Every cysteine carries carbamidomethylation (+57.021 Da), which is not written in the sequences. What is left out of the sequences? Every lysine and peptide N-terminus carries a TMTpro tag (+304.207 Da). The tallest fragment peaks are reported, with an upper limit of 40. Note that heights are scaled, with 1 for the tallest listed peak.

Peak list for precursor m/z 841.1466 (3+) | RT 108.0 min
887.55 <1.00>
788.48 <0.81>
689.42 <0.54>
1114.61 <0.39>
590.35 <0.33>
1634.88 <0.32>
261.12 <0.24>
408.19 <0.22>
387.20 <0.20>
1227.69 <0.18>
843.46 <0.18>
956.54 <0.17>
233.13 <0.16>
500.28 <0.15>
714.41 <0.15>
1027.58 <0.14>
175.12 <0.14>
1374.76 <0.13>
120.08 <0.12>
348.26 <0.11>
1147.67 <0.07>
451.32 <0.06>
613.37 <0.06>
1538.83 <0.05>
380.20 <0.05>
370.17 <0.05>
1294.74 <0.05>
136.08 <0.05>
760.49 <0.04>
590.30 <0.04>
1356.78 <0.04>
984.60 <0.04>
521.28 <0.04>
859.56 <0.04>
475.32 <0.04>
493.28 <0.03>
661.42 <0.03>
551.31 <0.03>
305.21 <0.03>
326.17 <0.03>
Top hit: GIDVVVPYFISALETILPDR, 99%
Modified residues: only the fixed ones
Calculated monoisotopic mass: 2520.4164 Da
Explained intensity: 94%
Bond coverage: 17 of 19
Precursor neutral mass: 2520.418 Da
Residues whose order the peaks leave open: G1-I2, P18-D19
Fragment matches: 175.12 y(1) +R, 387.20 y(3) +PD, 500.28 y(4) +L, 613.37 y(5) +I, 714.41 y(6) +T, 843.46 y(7) +E, 956.54 y(8) +L, 1027.58 y(9) +A, 1114.61 y(10) +S, 1227.69 y(11) +I, 1374.76 y(12) +F, 1634.88 y(14) +PY, 475.32 b(2) +GI, 590.35 b(3) +D, 689.42 b(4) +V, 788.48 b(5) +V, 887.55 b(6) +V, 984.60 b(7) +P, 1147.67 b(8) +Y, 1294.74 b(9) +F, 370.17 y(3)-NH3, 661.42 a(4), 760.49 a(5), 859.56 a(6), 233.13 PY-CO internal, 261.12 PY internal, 326.17 LPD internal, 408.19 PYF internal, 521.28 PYFI internal, 120.08 Imm-F, 136.08 Imm-Y, 305.21 tag ion

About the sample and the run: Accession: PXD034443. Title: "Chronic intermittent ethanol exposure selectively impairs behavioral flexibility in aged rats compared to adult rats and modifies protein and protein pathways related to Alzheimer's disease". Taxonomy: Rattus norvegicus. Sample conditions: material: hippocampus; time: aged (70 weeks old at start); tmt mix: ethanol gavage and water gavage rats; fraction: 22. For digestion, trypsin was used. These spectra were measured on Q Exactive HF.